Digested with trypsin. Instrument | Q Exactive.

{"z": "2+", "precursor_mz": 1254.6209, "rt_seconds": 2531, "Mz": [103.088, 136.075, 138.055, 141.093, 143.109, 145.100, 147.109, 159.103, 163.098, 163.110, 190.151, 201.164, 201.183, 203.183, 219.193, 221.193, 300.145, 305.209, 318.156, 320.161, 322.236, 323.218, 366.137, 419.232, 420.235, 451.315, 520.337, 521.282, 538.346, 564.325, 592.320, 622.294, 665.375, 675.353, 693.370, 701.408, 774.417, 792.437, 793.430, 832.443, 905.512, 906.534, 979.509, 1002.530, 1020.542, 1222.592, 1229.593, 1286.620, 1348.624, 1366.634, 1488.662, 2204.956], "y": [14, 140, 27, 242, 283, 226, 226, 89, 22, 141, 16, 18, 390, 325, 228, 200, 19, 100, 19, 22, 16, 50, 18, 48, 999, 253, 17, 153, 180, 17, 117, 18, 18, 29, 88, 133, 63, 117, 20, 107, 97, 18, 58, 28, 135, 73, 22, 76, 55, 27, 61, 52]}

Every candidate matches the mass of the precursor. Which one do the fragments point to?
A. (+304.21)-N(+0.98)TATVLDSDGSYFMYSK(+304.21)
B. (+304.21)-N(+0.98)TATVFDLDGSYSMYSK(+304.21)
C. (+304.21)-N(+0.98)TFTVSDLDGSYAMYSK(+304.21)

A

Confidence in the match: very high, 99%
Assignments: 136.075: Imm-Y | 305.209: whole tag | 420.235: b1 | 451.315: y1 | 520.337: y2-H2O | 521.282: b2 | 538.346: y2 | 564.325: a3 | 592.320: b3 | 665.375: a4 | 675.353: b4-H2O | 693.370: b4 | 701.408: y3 | 774.417: b5-H2O | 792.437: b5 | 832.443: y4 | 905.512: b6 | 979.509: y5 | 1002.530: b7-H2O | 1020.542: b7 | 1222.592: b9 | 1229.593: y7 | 1286.620: y8 | 1348.624: b11-H2O | 1366.634: b11 | 1488.662: y10